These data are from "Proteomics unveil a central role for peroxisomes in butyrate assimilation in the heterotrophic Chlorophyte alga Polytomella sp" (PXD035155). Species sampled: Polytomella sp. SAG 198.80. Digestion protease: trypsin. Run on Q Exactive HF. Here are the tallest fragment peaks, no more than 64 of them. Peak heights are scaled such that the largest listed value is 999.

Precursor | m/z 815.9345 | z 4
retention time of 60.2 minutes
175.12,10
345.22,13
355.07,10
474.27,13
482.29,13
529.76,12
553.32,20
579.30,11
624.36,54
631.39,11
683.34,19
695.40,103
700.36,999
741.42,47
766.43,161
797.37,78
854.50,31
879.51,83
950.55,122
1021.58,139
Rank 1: SSTM(ox)VTPLLHGLPM(ox)ASLSAAELAALAAAAAVHR, fairly confident
Modified residues: oxidation on M4 and oxidation on M14
Elemental formula: C141H238N40O44S2
Precursor error: +1.0 ppm
Explained intensity: 37%
Bond coverage: 9 of 32
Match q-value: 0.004
Neutral mass: 3259.709 Da
Marked peaks:
175.12,y1
482.29,y4
553.32,y5
624.36,y6
631.39,int(PLLHGL)
695.40,y7
766.43,y8
879.51,y9
950.55,y10
1021.58,y11